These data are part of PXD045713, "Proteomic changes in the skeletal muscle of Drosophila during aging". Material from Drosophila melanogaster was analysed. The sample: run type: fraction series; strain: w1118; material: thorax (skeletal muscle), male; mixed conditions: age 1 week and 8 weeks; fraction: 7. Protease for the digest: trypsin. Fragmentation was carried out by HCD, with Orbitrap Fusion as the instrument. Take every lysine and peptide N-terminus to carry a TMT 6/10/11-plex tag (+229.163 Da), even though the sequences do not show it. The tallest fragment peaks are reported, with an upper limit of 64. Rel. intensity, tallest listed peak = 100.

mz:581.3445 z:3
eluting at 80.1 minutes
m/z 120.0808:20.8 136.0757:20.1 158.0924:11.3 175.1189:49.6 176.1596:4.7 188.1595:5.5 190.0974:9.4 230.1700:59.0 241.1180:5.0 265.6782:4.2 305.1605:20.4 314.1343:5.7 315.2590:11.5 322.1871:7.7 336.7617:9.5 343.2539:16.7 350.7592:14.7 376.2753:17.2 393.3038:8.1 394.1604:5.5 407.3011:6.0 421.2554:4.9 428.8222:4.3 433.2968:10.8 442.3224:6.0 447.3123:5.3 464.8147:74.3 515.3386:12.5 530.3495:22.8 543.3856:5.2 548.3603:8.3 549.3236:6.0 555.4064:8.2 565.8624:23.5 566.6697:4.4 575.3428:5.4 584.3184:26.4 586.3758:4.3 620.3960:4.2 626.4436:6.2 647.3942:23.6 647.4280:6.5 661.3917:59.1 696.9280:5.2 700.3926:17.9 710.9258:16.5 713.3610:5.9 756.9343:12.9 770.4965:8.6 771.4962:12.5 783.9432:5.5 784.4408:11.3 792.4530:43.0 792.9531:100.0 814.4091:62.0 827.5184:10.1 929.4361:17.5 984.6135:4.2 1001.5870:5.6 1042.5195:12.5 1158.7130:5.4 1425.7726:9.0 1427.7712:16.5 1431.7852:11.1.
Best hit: LKIDTEYVFR (prob. 99%)
Modifications: only the fixed ones | Molecular formula: C76[13C]8H134N16[15N]2O21 | Bond coverage: 9 of 9 | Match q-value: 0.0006 | Order not shown by the fragments: none
Peak assignments:
m/z 120.0808:20.8(imm. F) 136.0757:20.1(imm. Y) 158.0924:11.3(y1-NH3+) 175.1189:49.6(y1+) 176.1596:4.7(none) 188.1595:5.5(none) 190.0974:9.4(none) 230.1700:59.0(intact tag) 241.1180:5.0(none) 265.6782:4.2(none) 305.1605:20.4(y2-NH3+) 314.1343:5.7(none) 315.2590:11.5(a1+) 322.1871:7.7(y2+) 336.7617:9.5(none) 343.2539:16.7(b1+) 350.7592:14.7(b2++) 376.2753:17.2(none) 393.3038:8.1(none) 394.1604:5.5(internal TEY) 407.3011:6.0(b3++) 421.2554:4.9(y3+) 428.8222:4.3(none) 433.2968:10.8(none) 442.3224:6.0(none) 447.3123:5.3(none) 464.8147:74.3(b4++) 515.3386:12.5(b5++) 530.3495:22.8(none) 543.3856:5.2(none) 548.3603:8.3(none) 549.3236:6.0(none) 555.4064:8.2(none) 565.8624:23.5(none) 566.6697:4.4(none) 575.3428:5.4(parent-H2O+++) 584.3184:26.4(y4+) 586.3758:4.3(internal KID) 620.3960:4.2(none) 626.4436:6.2(none) 647.3942:23.6(none) 647.4280:6.5(none) 661.3917:59.1(b7++) 696.9280:5.2(none) 700.3926:17.9(y9++) 710.9258:16.5(b8++) 713.3610:5.9(y5+) 756.9343:12.9(none) 770.4965:8.6(none) 771.4962:12.5(none) 783.9432:5.5(none) 784.4408:11.3(none) 792.4530:43.0(none) 792.9531:100.0(none) 814.4091:62.0(y6+) 827.5184:10.1(none) 929.4361:17.5(y7+) 984.6135:4.2(none) 1001.5870:5.6(none) 1042.5195:12.5(y8+) 1158.7130:5.4(b6+) 1425.7726:9.0(none) 1427.7712:16.5(none) 1431.7852:11.1(none).